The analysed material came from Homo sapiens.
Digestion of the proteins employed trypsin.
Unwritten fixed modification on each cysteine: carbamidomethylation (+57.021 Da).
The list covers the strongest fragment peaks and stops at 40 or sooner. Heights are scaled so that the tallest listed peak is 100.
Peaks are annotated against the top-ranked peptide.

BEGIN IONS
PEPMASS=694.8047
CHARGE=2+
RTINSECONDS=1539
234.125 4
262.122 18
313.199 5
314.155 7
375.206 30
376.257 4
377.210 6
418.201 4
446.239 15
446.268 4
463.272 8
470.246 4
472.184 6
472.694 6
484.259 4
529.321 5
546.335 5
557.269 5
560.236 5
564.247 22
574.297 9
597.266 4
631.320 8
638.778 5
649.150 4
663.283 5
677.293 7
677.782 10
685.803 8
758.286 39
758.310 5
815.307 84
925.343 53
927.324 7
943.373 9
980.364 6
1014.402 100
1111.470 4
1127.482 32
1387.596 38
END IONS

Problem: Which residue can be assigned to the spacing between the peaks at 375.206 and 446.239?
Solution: The residue matching the gap of 71.033 is alanine (A), residue mass 71.037.

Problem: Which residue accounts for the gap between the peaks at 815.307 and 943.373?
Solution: The gap equals 128.066 and corresponds to glutamine (Q), which has a residue mass of 128.059.

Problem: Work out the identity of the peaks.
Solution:
418.201,y(3)
758.286,y(5)
815.307,y(6)
943.373,y(7)
472.184,y(7)^2+
1014.402,y(8)
1127.482,y(9)
564.247,y(9)^2+
262.122,b(2)
375.206,b(3)
446.239,b(4)
574.297,b(5)
631.320,b(6)
925.343,y(7)-18
557.269,b(5)-17
234.125,a(2)
685.803,parent-18^2+

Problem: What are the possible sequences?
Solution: NFIAQGPY[+79.9663]ENR - confident